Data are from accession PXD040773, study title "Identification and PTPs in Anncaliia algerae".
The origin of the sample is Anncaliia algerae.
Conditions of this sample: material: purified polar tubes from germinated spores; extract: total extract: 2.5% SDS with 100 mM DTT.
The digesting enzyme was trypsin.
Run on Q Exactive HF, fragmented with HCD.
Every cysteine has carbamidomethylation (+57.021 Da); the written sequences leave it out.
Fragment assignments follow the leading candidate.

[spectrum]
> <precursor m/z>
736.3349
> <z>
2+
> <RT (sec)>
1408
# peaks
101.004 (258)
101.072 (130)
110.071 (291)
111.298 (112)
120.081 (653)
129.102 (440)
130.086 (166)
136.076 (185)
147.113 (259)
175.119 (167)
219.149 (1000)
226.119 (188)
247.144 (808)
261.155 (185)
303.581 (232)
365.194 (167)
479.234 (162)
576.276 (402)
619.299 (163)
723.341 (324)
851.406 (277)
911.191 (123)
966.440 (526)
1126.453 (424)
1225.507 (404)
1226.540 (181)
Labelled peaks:
101.072,immonium Q
120.081,immonium F
175.119,y1
219.149,a2
247.144,b2
576.276,y5
723.341,y6
851.406,y7
966.440,y8
1126.453,y9
1225.507,y10
Peptide: FVVCDQFGSQER (very strong)
Elemental formula: C63H94N18O21S; Monoisotopic mass: 1470.6562 Da; Error: -0.6 ppm; Intensity explained: 62%; Species: Anncaliia algerae